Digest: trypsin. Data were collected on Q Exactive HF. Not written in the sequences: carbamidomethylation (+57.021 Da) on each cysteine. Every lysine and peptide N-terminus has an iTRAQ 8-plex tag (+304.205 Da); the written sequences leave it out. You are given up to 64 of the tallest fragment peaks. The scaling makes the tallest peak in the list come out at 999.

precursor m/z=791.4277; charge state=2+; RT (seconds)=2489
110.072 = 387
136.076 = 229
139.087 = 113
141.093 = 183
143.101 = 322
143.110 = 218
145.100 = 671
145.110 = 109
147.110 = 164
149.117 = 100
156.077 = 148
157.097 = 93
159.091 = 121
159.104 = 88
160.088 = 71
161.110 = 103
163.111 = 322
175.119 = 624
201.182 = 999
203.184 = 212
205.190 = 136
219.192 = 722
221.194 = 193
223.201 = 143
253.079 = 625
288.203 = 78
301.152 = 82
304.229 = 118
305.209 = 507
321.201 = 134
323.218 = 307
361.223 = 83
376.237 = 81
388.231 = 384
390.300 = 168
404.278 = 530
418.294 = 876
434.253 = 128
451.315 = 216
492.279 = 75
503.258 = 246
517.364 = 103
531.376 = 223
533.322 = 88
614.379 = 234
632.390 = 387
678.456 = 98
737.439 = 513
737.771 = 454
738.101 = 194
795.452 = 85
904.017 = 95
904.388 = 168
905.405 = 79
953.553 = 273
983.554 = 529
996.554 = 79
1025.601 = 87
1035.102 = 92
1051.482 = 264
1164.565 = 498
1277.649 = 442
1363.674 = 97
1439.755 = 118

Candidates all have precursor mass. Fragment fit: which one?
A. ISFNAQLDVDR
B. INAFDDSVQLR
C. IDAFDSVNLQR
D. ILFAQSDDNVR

ILFAQSDDNVR, option D. Count of matched b and y ions: 3 for A, 4 for B, 4 for C and 8 for D.

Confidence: 0.99
Ion assignments: y1 at 175.119 | y3 at 388.231 | y4 at 503.258 | y9 at 1051.482 | y10 at 1164.565 | b1 at 418.294 | b2 at 531.376 | b3 at 678.456 | a1 at 390.300